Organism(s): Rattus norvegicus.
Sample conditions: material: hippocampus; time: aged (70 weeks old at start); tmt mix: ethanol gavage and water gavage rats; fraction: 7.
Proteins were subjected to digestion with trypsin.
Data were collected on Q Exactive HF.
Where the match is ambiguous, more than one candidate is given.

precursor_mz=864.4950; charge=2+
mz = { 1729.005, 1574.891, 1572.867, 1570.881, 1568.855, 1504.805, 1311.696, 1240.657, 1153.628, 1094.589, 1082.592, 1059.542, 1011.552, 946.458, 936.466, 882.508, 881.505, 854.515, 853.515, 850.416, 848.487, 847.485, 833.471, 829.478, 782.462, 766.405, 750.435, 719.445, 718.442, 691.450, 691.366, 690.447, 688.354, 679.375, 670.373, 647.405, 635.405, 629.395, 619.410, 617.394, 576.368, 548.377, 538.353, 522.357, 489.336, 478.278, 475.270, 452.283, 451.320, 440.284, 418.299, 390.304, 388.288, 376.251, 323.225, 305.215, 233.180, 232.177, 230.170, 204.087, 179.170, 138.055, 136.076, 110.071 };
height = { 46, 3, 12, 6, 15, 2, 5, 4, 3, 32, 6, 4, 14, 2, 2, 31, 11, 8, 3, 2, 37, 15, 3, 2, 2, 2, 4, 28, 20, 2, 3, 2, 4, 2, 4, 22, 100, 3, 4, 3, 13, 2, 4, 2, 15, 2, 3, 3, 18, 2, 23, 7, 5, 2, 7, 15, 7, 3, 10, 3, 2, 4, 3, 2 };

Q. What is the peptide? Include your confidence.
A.
1. [TMTpro]-LASAAYPDPSK[TMTpro]	firm, 99%

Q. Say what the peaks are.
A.
| m/z | ion |
|---|---|
| 136.076 | immonium Y |
| 305.215 | intact tag |
| 390.304 | a1 |
| 418.299 | b1 |
| 451.320 | y1 |
| 489.336 | b2 |
| 538.353 | y2 |
| 548.377 | a3 |
| 576.368 | b3 |
| 617.394 | y3-H2O |
| 619.410 | a4 |
| 629.395 | b4-H2O |
| 635.405 | y3 |
| 647.405 | b4 |
| 690.447 | a5 |
| 718.442 | b5 |
| 750.435 | y4 |
| 829.478 | y5-H2O |
| 847.485 | y5 |
| 853.515 | a6 |
| 881.505 | b6 |

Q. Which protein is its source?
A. Tyrosine--tRNA ligase, cytoplasmic (Yars1, Q4KM49), residues 336 to 346.

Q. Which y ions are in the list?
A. y1, y2, y3, y4 and y5.

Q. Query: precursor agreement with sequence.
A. The m/z calculates to 864.4948, so the error is +0.2 ppm.